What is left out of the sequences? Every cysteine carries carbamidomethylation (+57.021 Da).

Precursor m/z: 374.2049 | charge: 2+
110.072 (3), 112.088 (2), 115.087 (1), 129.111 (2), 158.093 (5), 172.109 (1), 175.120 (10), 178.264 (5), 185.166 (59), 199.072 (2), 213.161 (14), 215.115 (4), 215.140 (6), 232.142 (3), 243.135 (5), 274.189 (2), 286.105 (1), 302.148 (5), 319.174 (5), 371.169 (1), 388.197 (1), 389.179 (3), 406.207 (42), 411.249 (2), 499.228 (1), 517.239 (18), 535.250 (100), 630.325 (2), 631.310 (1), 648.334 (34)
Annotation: [(175.120, "y1 +R"), (232.142, "y2 +G"), (319.174, "y3 +S"), (406.207, "y4 +S"), (535.250, "y5 +E"), (648.334, "y6 +L"), (213.161, "b2 +VL"), (158.093, "y1-NH3"), (215.115, "y2-NH3"), (302.148, "y3-NH3"), (388.197, "y4-H2O"), (389.179, "y4-NH3"), (517.239, "y5-H2O"), (630.325, "y6-H2O"), (631.310, "y6-NH3"), (185.166, "a2"), (215.140, "LE-CO internal"), (243.135, "LE internal"), (112.088, "Imm-R-NH3")]
Peptide: VLESSGR (99%)
Mods: none
Monoisotopic mass: 746.3923 Da
Error: +4.0 ppm
Bond coverage: 6 of 6
From protein: Cobaltochelatase subunit CobS (cobS-1, A0A7W6ZGC7)
Position in protein: 157-163
Protein's organism: Rhizobium etli

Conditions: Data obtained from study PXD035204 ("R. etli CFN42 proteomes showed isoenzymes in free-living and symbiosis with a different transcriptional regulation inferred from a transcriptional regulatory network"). The sample derives from Rhizobium etli CFN 42. Sample conditions: strain: CFN42; material: bacteroids from root nodules; setting: symbiosis with Phaseolus vulgaris; time: 18 days post-inoculation. The digest was prepared with trypsin. Note that the data were acquired on LTQ with HCD fragmentation.